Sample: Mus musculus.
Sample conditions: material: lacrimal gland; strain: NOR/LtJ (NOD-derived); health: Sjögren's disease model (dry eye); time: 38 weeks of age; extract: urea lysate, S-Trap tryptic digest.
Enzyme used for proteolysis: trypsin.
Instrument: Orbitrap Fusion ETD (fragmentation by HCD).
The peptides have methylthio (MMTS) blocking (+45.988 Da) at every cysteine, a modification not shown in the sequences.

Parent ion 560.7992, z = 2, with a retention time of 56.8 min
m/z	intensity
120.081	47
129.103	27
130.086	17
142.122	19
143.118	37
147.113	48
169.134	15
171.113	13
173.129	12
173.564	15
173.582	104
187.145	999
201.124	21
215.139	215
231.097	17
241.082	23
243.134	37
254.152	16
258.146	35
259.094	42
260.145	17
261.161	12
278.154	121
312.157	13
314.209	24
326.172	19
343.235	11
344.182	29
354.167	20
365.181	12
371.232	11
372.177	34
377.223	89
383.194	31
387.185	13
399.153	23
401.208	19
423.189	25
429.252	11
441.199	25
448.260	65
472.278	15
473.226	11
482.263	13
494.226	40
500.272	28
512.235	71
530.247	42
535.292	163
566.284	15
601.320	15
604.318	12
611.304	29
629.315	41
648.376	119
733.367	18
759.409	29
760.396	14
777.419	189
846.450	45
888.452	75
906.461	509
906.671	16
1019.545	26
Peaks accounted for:
ion	m/z
y1	147.113
y2	278.154
y3	377.223
y4	448.260
y5	535.292
y6	648.376
y7	777.419
y8	906.461
y9	1019.545
b2	215.139
b3	344.182
b4	473.226
y1-H2O	129.103
y1-NH3	130.086
y2-H2O	260.145
y7-H2O	759.409
y7-NH3	760.396
y8-H2O	888.452
b3-H2O	326.172
a2	187.145
int. AV-CO	143.118
int. AV	171.113
int. LS-CO	173.129
int. LS	201.124
int. EE-CO	231.097
int. EE-H2O	241.082
int. LE	243.134
int. SAV	258.146
int. EE	259.094
int. LEE-H2O	354.167
int. LSAV	371.232
int. LEE	372.177
ID: TLEELSAVMK, 99%
Mods: none
Calculated monoisotopic mass: 1119.5846 Da
Precursor error: -0.6 ppm
Intensity explained: 79%
Bonds covered: 9 of 9
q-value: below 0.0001
Species: Mus musculus
Observed mass: 1119.584 Da